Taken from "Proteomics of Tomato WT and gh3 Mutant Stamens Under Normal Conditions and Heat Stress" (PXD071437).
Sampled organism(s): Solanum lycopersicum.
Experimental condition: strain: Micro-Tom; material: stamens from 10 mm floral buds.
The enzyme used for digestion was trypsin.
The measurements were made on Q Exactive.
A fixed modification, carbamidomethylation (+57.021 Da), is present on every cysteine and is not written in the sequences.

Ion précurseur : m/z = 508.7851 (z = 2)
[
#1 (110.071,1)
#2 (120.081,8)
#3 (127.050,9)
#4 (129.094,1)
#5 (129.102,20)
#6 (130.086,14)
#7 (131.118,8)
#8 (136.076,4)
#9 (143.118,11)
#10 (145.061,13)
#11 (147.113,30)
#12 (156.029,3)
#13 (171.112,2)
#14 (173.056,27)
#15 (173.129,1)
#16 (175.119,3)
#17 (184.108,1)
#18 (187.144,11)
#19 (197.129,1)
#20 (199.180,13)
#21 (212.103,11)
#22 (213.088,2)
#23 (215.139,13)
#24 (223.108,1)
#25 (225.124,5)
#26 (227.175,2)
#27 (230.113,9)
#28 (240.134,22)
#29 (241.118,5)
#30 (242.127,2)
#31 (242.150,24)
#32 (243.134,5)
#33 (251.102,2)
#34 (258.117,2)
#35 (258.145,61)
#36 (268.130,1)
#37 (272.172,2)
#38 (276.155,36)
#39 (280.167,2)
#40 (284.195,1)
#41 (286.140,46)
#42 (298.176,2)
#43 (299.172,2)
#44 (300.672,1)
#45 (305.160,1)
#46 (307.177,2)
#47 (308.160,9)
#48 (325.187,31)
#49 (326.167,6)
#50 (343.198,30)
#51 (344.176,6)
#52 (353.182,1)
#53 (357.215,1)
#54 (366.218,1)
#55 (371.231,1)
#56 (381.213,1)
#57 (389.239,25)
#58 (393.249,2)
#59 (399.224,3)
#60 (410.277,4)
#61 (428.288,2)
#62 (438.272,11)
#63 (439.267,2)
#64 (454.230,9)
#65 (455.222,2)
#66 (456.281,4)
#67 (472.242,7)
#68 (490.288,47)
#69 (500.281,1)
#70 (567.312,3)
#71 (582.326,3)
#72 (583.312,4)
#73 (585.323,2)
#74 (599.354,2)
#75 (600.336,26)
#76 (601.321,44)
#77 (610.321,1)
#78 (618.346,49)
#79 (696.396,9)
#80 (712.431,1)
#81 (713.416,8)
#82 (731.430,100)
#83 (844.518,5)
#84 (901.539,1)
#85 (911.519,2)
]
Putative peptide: DGLLQTIEK
Confidence: 0.99
PTMs: none | Formula: C44H77N11O16 | Theoretical neutral mass: 1015.5550 Da | Mass error: +0.7 ppm | Intensity explained: 82% | Bond coverage: 8 of 8 | Observed mass: 1015.556 Da | Residues the ladder does not order: none
Fragment annotation:
ion	m/z
y1-H2O+	129.102
y1-NH3+	130.086
int. GL-CO	143.118
a2+	145.061
y1+	147.113
int. GL	171.112
b2+	173.056
int. TI-CO	187.144
int. TI-H2O	197.129
int. LL-CO	199.180
int. QT-H2O	212.103
int. TI	215.139
int. IE-H2O	225.124
int. LL	227.175
int. QT	230.113
int. LQ	242.150
int. IE	243.134
a3+	258.145
b3-H2O+	268.130
y2+	276.155
int. GLL	284.195
b3+	286.140
y5-H2O++	300.672
int. LQT-H2O	325.187
int. LQT	343.198
y6-H2O++	357.215
y6++	366.218
y3-H2O+	371.231
b4-H2O+	381.213
y3+	389.239
b4+	399.224
int. LLQT	456.281
int. QTIE	472.242
y4+	490.288
y5-H2O+	600.336
y5-NH3+	601.321
b6-H2O+	610.321
y5+	618.346
y6-H2O+	713.416
y6+	731.430
y7+	844.518
y8+	901.539